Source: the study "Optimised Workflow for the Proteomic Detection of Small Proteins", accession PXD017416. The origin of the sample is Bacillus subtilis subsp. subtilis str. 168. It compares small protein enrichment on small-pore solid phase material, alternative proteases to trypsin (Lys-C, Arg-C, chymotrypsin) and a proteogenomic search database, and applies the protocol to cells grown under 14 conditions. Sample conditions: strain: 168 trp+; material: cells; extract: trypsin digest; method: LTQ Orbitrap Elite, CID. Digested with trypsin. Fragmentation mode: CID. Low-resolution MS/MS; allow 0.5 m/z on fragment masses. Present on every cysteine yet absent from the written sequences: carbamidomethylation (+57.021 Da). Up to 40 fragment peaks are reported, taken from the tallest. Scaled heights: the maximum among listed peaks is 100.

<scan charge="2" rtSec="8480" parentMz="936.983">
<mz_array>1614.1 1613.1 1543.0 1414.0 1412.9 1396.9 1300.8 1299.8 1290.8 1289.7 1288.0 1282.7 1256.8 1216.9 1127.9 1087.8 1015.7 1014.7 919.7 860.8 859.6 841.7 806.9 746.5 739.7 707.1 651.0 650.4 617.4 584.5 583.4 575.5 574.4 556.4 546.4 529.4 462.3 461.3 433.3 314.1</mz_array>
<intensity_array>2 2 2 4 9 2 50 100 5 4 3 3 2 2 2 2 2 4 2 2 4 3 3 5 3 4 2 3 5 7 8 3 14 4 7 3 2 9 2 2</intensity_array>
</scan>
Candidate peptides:
1. FIAEIPDDLLENLNEK, very likely, 90%
Modifications: none; Monoisotopic mass: 1871.9517 Da; Cleavages seen: 7 of 15; From protein: ATP-dependent DNA helicase PcrA (pcrA, O34580); Position in protein: 638-653; Organism: Bacillus subtilis; Observed mass: 1871.951 Da; Stretches of unproven order: F1-I2, A3-E4, P6-D7, D8-L9, N12-K16
Peak identities:
mz,ion
617.4,y5+
746.5,y6+
859.6,y7+
1087.8,y9+
1299.8,y11+
650.4,y11++
1412.9,y12+
707.1,y12++
1613.1,y14+
461.3,b4+
574.4,b5+
1014.7,b9+
1127.9,b10+
1256.8,b11+
1282.7,y11-NH3+
314.1,b3-H2O+
556.4,b5-H2O+
433.3,a4+
546.4,a5+
462.3,b4+ isotope
575.5,b5+ isotope
860.8,y7+ isotope
1015.7,b9+ isotope
1300.8,y11+ isotope
1414.0,y12+ isotope
1614.1,y14+ isotope